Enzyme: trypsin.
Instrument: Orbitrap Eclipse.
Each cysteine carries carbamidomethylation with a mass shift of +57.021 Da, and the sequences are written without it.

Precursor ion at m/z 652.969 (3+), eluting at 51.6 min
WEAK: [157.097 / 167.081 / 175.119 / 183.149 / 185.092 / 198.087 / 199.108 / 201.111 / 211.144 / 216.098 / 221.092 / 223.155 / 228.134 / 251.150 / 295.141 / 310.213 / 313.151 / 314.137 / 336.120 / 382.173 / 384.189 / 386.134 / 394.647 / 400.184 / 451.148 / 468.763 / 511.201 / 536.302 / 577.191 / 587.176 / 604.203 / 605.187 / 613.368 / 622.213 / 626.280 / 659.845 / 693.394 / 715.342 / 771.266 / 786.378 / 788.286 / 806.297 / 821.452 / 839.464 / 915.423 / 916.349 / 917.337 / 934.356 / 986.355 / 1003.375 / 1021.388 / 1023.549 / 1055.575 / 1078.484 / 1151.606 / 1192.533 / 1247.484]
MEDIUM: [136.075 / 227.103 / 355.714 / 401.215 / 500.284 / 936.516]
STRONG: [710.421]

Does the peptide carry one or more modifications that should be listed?
The answer is no.

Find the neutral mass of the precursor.
A neutral mass of 1955.885 Da follows from (m/z − 1.00728) × 3.

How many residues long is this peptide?
18 residues long.

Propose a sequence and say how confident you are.
#1 YGDDGNPSQSPEPLVPER (secure)

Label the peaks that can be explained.
* 710.421 = y6+
* 936.516 = y8+
* 401.215 = y3+
* 355.714 = y6++
* 500.284 = y4+
* 227.103 = internal-PE
* 136.075 = immonium Y
* 605.187 = b6-NH3+
* 1023.549 = y9+
* 613.368 = y5+
* 622.213 = b6+
* 183.149 = internal-PL-CO
* 199.108 = internal-PE-CO
* 211.144 = internal-PL
* 175.119 = y1+
* 400.184 = internal-PSQS
* 384.189 = y3-NH3+
* 839.464 = y7+
* 1021.388 = b10+
* 1003.375 = b10-H2O+
* 313.151 = internal-PSQ
* 626.280 = internal-PSQSPE
* 295.141 = internal-PSQ-H2O
* 821.452 = y7-H2O+
* 934.356 = b9+
* 451.148 = b4+
* 788.286 = b8-H2O+
* 468.763 = y8++
* 185.092 = internal-PS
* 157.097 = internal-PS-CO
* 1247.484 = b12+
* 310.213 = internal-PLV
* 314.137 = internal-SPE
* 806.297 = b8+
* 336.120 = b3+
* 221.092 = b2+
* 1151.606 = y10+
* 167.081 = internal-PS-H2O
* 604.203 = b6-H2O+
* 216.098 = internal-SQ
* 917.337 = b9-NH3+
* 201.111 = y3++
* 693.394 = y6-NH3+
* 916.349 = b9-H2O+
* 198.087 = internal-SQ-H2O

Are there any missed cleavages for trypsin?
Count: 0.